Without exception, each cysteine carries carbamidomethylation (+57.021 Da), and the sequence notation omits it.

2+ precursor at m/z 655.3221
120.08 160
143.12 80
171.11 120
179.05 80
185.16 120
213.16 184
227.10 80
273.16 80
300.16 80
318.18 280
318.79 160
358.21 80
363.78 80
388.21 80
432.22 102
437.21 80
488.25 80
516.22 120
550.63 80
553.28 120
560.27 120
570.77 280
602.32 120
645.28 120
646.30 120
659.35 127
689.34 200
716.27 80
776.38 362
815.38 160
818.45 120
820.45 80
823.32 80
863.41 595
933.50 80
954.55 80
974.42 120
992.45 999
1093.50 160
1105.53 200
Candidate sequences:
  FGIESSSDVSGPK - strong, 90%
Elemental formula: C56H88N14O22
Monoisotopic mass: 1308.6198 Da
Mass error: +7.5 ppm
Intensity explained: 56%
Backbone bonds with an ion: 7 of 12
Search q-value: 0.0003
Protein match: alpha,alpha-trehalose-phosphate synthase (UDP-forming) (CEY00_Acc13923, A0A2R6QXA4)
Protein positions: 460-472
Order not fixed by the main ion series: F1-G2, D8-V9, S10-K13
Ion assignments:
120.08 160 imm(F)
143.12 80 int GI-CO
171.11 120 int GI
179.05 80 n/a
185.16 120 n/a
213.16 184 n/a
227.10 80 n/a
273.16 80 n/a
300.16 80 b(3)-H2O
318.18 280 b(3)
318.79 160 n/a
358.21 80 n/a
363.78 80 n/a
388.21 80 y(4)
432.22 102 y(9)++
437.21 80 n/a
488.25 80 n/a
516.22 120 n/a
550.63 80 n/a
553.28 120 y(11)++
560.27 120 n/a
570.77 280 n/a
602.32 120 y(6)
645.28 120 n/a
646.30 120 p-H2O++
659.35 127 n/a
689.34 200 y(7)
716.27 80 n/a
776.38 362 y(8)
815.38 160 n/a
818.45 120 n/a
820.45 80 n/a
823.32 80 n/a
863.41 595 y(9)
933.50 80 n/a
954.55 80 n/a
974.42 120 n/a
992.45 999 y(10)
1093.50 160 n/a
1105.53 200 y(11)

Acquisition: The sample analysed here came from Actinidia chinensis. Sample details: material: extracellular vesicles from pollen; treatment: germinated pollen; medium: germination medium (10% sucrose, boric acid, calcium nitrate). The peptides come from proteins digested with trypsin. The measurements were made on TripleTOF 6600.